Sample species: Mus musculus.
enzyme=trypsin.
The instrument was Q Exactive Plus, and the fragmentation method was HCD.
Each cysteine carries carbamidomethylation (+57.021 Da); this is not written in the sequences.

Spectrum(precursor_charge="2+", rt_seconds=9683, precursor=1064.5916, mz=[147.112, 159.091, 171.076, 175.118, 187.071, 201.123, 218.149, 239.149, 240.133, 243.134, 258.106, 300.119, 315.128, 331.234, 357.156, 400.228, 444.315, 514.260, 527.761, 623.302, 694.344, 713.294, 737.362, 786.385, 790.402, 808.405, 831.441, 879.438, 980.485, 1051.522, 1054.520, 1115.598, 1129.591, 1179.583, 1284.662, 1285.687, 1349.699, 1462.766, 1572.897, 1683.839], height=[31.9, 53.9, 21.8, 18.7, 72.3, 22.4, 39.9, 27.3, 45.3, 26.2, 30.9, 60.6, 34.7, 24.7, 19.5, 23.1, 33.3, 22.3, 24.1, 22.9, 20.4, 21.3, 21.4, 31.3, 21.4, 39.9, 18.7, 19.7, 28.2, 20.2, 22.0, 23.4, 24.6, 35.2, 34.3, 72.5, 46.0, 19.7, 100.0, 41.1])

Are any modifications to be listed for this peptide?
Yes. Modification list: acetylation on the N-terminus.

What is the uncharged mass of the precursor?
2127.169 Da, where the mass equals 2 times (m/z − 1.00728).

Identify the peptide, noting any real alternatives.
[+42.0106]-AGEQKPSSNLLEQFILLAK
Confidence: 99%

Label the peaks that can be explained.
147.112,y(1)
171.076,b(2)
201.123,y(2)-NH3
218.149,y(2)
300.119,b(3)
315.128,int. GEQ
331.234,y(3)
444.315,y(4)
527.761,b(10)²⁺
786.385,b(14)²⁺
1054.520,b(10)
1572.897,y(14)

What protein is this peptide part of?
COP9 signalosome complex subunit 7b (Cops7b, Q8BV13), residues 2 to 20.

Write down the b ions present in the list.
b2, b3, b10 and b14.